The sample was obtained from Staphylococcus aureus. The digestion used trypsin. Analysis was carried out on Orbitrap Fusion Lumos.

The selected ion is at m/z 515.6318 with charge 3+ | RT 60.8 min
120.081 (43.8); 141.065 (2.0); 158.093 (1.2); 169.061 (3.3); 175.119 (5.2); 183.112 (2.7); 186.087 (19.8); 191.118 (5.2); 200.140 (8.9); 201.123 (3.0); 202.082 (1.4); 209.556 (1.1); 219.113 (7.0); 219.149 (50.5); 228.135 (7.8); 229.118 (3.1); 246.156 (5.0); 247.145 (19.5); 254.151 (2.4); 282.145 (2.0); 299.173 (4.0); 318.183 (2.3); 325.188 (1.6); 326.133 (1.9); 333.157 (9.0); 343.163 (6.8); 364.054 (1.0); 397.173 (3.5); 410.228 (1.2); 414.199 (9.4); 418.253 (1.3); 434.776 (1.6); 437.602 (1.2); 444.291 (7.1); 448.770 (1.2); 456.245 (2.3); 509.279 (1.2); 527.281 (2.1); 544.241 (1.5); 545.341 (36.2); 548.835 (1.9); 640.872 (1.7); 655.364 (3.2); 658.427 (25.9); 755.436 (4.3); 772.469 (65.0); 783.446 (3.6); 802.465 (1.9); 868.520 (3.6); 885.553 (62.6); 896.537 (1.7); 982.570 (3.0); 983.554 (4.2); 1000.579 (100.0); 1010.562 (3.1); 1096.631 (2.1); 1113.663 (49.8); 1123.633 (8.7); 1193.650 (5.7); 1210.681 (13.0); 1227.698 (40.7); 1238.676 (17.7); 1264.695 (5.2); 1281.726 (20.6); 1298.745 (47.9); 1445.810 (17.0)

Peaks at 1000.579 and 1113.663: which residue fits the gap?
The gap amounts to 113.084; the matching residue is leucine or isoleucine (L/I) at residue mass 113.084.

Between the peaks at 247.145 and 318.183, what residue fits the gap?
For a gap of 71.038, the match is alanine (A), with residue mass 71.037.

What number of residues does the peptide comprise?
Residue count: 13.

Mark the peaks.
y1+ = 175.119; y2+ = 246.156; y3+ = 444.291; y4+ = 545.341; y5+ = 658.427; y6+ = 772.469; y7+ = 885.553; y8+ = 1000.579; y9+ = 1113.663; y10+ = 1227.698; y11+ = 1298.745; y12+ = 1445.810; b2+ = 247.145; b3+ = 318.183; y1-NH3+ = 158.093; y6-NH3+ = 755.436; y7-NH3+ = 868.520; y8-H2O+ = 982.570; y8-NH3+ = 983.554; y9-NH3+ = 1096.631; y10-NH3+ = 1210.681; y11-H2O++ = 640.872; b11-H2O+ = 1281.726; a2+ = 219.149; int. AN = 186.087; int. FA-CO = 191.118; int. NL-CO = 200.140; int. LD-CO = 201.123; int. FA = 219.113; int. NL = 228.135; int. LD = 229.118; int. ANL = 299.173; int. FAN = 333.157; int. NLD = 343.163; int. ANLD = 414.199; int. NLDL = 456.245; Imm-F = 120.081

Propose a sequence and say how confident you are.
VFANLDLNITK[+70.0419]AR, 0.90